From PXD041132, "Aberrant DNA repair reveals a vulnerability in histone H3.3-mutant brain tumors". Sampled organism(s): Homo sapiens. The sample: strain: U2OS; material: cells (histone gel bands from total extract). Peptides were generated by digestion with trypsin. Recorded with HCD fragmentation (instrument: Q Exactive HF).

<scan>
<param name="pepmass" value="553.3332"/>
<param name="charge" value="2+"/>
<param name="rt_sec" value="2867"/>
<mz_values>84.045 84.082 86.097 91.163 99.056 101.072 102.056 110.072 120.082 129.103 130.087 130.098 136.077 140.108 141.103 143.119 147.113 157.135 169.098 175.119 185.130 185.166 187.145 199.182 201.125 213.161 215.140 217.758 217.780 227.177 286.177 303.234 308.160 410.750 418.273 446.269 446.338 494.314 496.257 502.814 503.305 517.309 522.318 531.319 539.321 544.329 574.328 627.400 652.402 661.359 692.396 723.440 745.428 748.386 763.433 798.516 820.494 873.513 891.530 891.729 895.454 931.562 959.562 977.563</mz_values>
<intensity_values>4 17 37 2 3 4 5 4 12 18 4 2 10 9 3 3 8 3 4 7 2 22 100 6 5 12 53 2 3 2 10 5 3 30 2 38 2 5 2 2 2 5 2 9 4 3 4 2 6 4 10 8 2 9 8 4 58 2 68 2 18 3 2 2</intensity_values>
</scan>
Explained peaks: a2 187.145 | y7 891.530 | y6 820.494 | b2 215.140 | y7++ 446.269 | imm. L/I 86.097 | y6++ 410.750 | imm. Y 136.077 | b3 286.177 | y1 175.119 | precursor-H2O++ 544.329 | int. LA-CO 157.135 | y8++ 502.814 | int. LA 185.130
Top hit: TLARYAVRR - 70%; or TLAYRAVRR - 10%
The peaks leave doubt about the order of one residue pair.
Observed mass: 1104.652 Da